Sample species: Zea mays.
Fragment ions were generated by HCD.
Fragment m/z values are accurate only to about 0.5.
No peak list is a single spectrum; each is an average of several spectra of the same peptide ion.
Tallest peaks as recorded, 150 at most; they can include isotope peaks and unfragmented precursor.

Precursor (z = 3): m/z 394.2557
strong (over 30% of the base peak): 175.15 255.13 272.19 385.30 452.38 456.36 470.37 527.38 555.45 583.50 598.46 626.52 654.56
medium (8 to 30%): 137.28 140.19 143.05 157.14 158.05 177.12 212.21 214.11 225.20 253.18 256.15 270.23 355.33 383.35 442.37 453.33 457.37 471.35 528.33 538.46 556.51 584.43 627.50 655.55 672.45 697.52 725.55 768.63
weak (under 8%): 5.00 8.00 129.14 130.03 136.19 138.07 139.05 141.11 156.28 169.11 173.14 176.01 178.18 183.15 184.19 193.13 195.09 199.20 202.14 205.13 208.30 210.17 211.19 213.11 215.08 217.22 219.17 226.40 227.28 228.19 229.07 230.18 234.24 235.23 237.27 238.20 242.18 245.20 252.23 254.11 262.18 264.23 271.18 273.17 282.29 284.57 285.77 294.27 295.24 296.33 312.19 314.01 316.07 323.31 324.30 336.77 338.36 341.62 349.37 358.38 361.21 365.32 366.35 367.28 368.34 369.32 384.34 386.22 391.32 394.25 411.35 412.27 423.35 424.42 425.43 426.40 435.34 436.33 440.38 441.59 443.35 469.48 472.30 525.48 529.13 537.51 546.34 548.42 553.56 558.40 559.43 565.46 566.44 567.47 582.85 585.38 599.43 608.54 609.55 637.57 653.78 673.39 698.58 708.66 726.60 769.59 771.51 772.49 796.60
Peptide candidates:
* RLLSLAAALPR, probability 99%
PTMs: none
Elemental formula: C53H97N17O13
Matched intensity: 53%
Bond coverage: 9 of 10
Stretches of unproven order: R1-L2
Marked peaks:
456.36: y4
527.38: y5
583.50: b5
470.37: b4
272.19: y2
175.15: y1
654.56: b6
452.38: b4-H2O
598.46: y6
385.30: y3
442.37: a4
157.14: y1-H2O
725.55: b7
528.33: y5 13C
584.43: b5 13C
655.55: b6 13C
471.35: b4 13C
457.37: y4 13C
383.35: b3
253.18: b2-NH3
355.33: a3
270.23: b2
599.43: y6 13C
386.22: y3 13C
796.60: b8
129.14: a1
726.60: b7 13C
384.34: b3 13C
365.32: b3-H2O